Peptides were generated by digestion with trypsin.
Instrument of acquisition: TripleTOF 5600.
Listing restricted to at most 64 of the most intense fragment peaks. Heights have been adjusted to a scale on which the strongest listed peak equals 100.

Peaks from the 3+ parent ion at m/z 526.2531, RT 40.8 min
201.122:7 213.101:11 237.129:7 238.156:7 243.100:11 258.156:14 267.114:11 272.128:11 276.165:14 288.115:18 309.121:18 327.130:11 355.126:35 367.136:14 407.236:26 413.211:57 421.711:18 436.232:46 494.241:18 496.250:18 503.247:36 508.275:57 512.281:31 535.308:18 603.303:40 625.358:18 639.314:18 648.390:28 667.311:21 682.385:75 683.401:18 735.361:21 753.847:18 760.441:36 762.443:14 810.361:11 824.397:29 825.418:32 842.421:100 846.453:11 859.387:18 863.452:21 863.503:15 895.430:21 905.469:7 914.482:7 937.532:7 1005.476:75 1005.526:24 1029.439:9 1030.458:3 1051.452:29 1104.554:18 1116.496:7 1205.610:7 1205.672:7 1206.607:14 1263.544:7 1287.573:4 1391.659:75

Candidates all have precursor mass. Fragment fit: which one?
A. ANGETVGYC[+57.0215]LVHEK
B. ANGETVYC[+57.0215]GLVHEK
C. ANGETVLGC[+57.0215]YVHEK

Answer: B, ANGETVYC[+57.0215]GLVHEK.

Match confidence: confident, 99%
Annotation: 413.211: y3, 512.281: y4, 625.358: y5, 682.385: y6, 842.421: y7, 421.711: y7²⁺, 1005.476: y8, 503.247: y8²⁺, 1104.554: y9, 1205.610: y10, 603.303: y10²⁺, 1391.659: y12, 824.397: y7-H2O, 494.241: y8-H2O²⁺, 355.126: b4-NH3, 201.122: internal TV, 407.236: internal GLVH